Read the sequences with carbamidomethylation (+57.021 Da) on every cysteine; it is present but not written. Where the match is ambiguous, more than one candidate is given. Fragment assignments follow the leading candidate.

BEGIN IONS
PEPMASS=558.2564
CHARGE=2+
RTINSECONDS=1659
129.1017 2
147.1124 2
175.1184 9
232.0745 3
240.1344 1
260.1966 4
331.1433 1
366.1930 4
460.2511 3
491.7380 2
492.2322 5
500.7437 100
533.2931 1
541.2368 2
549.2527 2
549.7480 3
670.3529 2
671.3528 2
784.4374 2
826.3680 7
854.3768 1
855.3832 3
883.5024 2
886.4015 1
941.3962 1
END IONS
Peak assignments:
175.1184  y1 +R
460.2511  y4 +VAD
366.1930  y6^2 +RD
500.7437  y9^2 +PGD
541.2368  b5
826.3680  b8 +DVA
941.3962  b9 +D
886.4015  y8-NH3
491.7380  y9-H2O^2
492.2322  y9-NH3^2
549.2527  parent-H2O^2
549.7480  parent-NH3^2
Peptide matches:
* DPGDRDVADR (high)
Modified residues: none
Precursor error: -1.9 ppm
Intensity explained: 83%
Bonds covered: 6 of 9
Organism: Homo sapiens
Neutral mass: 1114.498 Da

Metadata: The sample is from Homo sapiens. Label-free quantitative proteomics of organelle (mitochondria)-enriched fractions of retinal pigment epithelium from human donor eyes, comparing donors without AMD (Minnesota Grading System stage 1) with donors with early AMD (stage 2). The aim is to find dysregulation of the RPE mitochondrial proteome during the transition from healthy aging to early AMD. Recorded for this sample: material: retinal pigment epithelium, organelle-enriched fraction; clinical group: early AMD (Minnesota Grading System stage 2). Protease: trypsin. The spectra were recorded on Orbitrap Fusion Lumos.